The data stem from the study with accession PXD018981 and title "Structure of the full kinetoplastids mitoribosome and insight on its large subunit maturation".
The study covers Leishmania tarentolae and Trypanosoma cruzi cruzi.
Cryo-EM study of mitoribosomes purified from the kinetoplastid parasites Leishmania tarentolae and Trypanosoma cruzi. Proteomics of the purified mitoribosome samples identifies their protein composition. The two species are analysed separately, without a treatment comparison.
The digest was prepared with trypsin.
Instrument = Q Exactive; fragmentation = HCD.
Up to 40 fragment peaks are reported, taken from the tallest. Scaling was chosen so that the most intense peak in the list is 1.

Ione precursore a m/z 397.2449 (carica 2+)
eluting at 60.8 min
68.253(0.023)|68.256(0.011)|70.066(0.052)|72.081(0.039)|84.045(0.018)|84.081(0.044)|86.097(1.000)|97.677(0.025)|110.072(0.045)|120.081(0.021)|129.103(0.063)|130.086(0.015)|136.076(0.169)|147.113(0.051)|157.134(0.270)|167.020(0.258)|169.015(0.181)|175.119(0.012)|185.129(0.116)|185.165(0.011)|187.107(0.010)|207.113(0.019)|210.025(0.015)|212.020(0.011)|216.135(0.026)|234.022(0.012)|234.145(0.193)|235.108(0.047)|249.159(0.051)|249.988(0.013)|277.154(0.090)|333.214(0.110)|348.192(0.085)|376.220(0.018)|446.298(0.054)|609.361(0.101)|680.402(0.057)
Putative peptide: LAYLVSK
Confidence: 0.99
Chemical formula: C38H64N8O10
Explained intensity: 79%
Cleavages seen: 6 of 6
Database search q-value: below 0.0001
Protein: RESC1/2 CYTH-like domain-containing protein (LtaPh_3329700, A0A640KR83)
Position in protein: 247-253
Taxon: Leishmania tarentolae
Neutral mass: 792.475 Da
Explained peaks: 72.081 immonium V, 84.081 immonium K-17, 86.097 immonium L/I, 129.103 y1-18, 130.086 y1-17, 136.076 immonium Y, 147.113 y1, 157.134 a2, 185.129 b2, 187.107 internal-VS, 207.113 internal-AY-28, 216.135 y2-18, 234.145 y2, 235.108 internal-AY, 249.159 internal-YL-28, 277.154 internal-YL, 333.214 y3, 348.192 b3, 376.220 internal-YLV, 446.298 y4, 609.361 y5, 680.402 y6